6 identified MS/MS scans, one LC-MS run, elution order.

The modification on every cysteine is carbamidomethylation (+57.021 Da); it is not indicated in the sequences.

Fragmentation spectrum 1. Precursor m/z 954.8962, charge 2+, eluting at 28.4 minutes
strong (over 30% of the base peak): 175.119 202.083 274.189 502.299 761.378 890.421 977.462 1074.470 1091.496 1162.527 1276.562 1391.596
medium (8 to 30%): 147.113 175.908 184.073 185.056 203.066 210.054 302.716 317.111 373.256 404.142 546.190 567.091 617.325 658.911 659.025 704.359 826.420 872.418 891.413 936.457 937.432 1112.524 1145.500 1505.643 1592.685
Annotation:
| m/z | ion |
|---|---|
| 175.119 | y1 |
| 184.073 | b2-H2O |
| 185.056 | b2-NH3 |
| 202.083 | b2 |
| 203.066 | internal SD |
| 274.189 | y2 |
| 317.111 | b3 |
| 373.256 | y3 |
| 404.142 | b4 |
| 502.299 | y4 |
| 617.325 | y5 |
| 704.359 | y6 |
| 761.378 | y7 |
| 872.418 | y8-H2O |
| 890.421 | y8 |
| 977.462 | y9 |
| 1074.470 | y10-NH3 |
| 1091.496 | y10 |
| 1145.500 | y11-NH3 |
| 1162.527 | y11 |
| 1276.562 | y12 |
| 1391.596 | y13 |
| 1505.643 | y14 |
| 1592.685 | y15 |
Call: NSDSNDNANSEGSDEVVR
How sure: 99%
Other contenders: none found
Modified residues: none
Protein: Mammalian cell Death Associated Protein related (dap-1, Q22850)
Protein's organism: Caenorhabditis elegans

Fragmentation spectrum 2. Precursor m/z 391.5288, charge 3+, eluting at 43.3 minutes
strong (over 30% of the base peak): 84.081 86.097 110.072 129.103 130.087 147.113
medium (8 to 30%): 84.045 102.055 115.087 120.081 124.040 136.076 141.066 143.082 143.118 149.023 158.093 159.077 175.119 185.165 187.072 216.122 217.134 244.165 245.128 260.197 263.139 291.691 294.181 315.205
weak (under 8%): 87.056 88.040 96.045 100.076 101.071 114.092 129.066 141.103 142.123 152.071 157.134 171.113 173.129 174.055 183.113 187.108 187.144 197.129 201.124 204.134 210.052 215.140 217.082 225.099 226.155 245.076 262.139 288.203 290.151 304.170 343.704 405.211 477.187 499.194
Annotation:
| m/z | ion |
|---|---|
| 84.045 | E-H2O immonium |
| 84.081 | K-NH3 immonium |
| 86.097 | L/I immonium |
| 87.056 | N immonium |
| 88.040 | D immonium |
| 102.055 | E immonium |
| 110.072 | H immonium |
| 120.081 | F immonium |
| 129.103 | y1-H2O |
| 130.087 | y1-NH3 |
| 147.113 | y1 |
| 159.077 | a2 |
| 187.072 | b2 |
| 260.197 | y2 |
| 290.151 | internal FAA |
| 343.704 | y6++ |
Call: GENADHFAALK
How sure: 90%
Other contenders: none found
Modified residues: none
Protein: Exocyst complex component 2 (sec-5, Q22706)
Protein's organism: Caenorhabditis elegans

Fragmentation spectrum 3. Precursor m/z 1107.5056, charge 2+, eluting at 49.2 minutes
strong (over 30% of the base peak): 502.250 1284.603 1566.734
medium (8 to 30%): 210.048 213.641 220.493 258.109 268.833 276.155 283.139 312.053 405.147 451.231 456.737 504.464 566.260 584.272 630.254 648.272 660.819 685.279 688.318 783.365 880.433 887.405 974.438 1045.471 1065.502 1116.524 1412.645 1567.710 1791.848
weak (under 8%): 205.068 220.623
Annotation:
| m/z | ion |
|---|---|
| 258.109 | b3-H2O |
| 276.155 | y2 |
| 283.139 | internal APGG |
| 405.147 | b4-H2O |
| 451.231 | internal PAPGGA |
| 502.250 | y4 |
| 630.254 | b7-H2O |
| 648.272 | b7 |
| 688.318 | y6 |
| 887.405 | y8 |
| 974.438 | y9 |
| 1045.471 | y10 |
| 1116.524 | y11 |
| 1284.603 | y13 |
| 1412.645 | y15 |
| 1566.734 | y17 |
| 1791.848 | y20 |
Call: SSTM(+15.99)GPAPGGAPAAASAQGEPEEK
How sure: 90%
Other contenders: none found
Modified residues: oxidation on M4
Protein: Uncharacterized protein (C32E8.4, P91126)
Protein's organism: Caenorhabditis elegans

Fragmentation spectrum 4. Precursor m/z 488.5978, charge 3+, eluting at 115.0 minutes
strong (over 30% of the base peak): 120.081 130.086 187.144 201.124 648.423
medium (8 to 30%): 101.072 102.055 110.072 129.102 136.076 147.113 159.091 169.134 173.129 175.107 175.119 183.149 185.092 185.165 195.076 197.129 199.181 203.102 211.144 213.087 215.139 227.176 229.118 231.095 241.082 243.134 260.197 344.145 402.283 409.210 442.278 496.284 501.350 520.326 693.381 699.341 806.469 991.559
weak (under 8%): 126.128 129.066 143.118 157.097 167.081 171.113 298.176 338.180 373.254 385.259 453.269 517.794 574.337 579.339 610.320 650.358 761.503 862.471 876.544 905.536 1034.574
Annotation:
| m/z | ion |
|---|---|
| 102.055 | a1 |
| 120.081 | F immonium |
| 129.102 | y1-H2O |
| 130.086 | y1-NH3 |
| 147.113 | y1 |
| 231.095 | a2 |
| 241.082 | b2-H2O |
| 344.145 | internal IDD |
| 385.259 | y3-NH3 |
| 402.283 | y3 |
| 496.284 | y8++ |
| 501.350 | y4 |
| 648.423 | y5 |
| 761.503 | y6 |
| 991.559 | y8 |
Call: EETIDDLFVVRK
How sure: 99%
Other contenders: none found
Modified residues: none
Protein: Bms1-type G domain-containing protein (CELE_Y61A9LA.10, Q9N306)
Protein's organism: Caenorhabditis elegans

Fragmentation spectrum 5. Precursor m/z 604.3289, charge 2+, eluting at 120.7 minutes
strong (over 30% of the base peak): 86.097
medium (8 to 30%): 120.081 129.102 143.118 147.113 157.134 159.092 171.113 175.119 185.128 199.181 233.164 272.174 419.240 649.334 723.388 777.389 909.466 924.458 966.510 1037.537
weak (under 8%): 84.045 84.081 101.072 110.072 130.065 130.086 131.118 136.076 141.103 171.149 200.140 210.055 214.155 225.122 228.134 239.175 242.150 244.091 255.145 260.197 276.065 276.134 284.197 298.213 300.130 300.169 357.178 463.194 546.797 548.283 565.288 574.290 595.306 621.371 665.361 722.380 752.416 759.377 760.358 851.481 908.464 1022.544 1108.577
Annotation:
| m/z | ion |
|---|---|
| 84.045 | E-H2O immonium |
| 86.097 | L/I immonium |
| 101.072 | Q immonium |
| 120.081 | F immonium |
| 143.118 | a2 |
| 171.113 | b2 |
| 175.119 | y1 |
| 255.145 | y2-NH3 |
| 272.174 | y2 |
| 276.134 | internal FQ |
| 284.197 | b3 |
| 419.240 | y3 |
| 548.283 | y4 |
| 649.334 | y5 |
| 759.377 | y6-H2O |
| 760.358 | y6-NH3 |
| 777.389 | y6 |
| 924.458 | y7 |
| 1037.537 | y8 |
| 1108.577 | y9 |
Call: VALFQTEFPR
How sure: 99%
Other contenders: none found
Modified residues: none
Protein: Female germline-specific tumor suppressor gld-1 (gld-1, Q17339)
Protein's organism: Caenorhabditis elegans
Likely also present: ALIWGQNYLK (2+, m/z 603.34): y1 147.113, b2 185.128, y2 260.197, b3 298.213, y5 665.361, y6 722.380, y7 908.464

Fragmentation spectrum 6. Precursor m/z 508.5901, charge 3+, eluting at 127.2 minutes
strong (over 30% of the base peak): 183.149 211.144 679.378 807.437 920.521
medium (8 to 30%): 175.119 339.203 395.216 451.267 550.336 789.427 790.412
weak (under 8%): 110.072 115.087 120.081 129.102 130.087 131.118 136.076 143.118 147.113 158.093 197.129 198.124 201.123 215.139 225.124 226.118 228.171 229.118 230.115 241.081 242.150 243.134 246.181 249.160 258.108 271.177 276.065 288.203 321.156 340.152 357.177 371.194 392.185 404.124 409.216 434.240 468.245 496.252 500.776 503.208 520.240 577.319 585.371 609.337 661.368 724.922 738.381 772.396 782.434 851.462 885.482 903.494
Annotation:
| m/z | ion |
|---|---|
| 136.076 | Y immonium |
| 143.118 | a2 |
| 158.093 | y1-NH3 |
| 175.119 | y1 |
| 321.156 | y2-NH3 |
| 409.216 | y3 |
| 496.252 | y4 |
| 609.337 | y5 |
| 738.381 | y6 |
| 851.462 | y7 |
Call: GLCDQVIELSAYR
How sure: 90%
Other contenders: none found
Modified residues: only the fixed ones
Protein: Nop domain-containing protein (nol-58, O45012)
Protein's organism: Caenorhabditis elegans

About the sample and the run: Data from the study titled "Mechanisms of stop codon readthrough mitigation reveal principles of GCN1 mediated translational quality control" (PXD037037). The study's record names Caenorhabditis elegans and Homo sapiens. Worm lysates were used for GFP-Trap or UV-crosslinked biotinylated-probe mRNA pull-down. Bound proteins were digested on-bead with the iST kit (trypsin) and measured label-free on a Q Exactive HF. The enzyme used for digestion was trypsin. For these measurements the instrument was Q Exactive HF and fragmentation was done by HCD.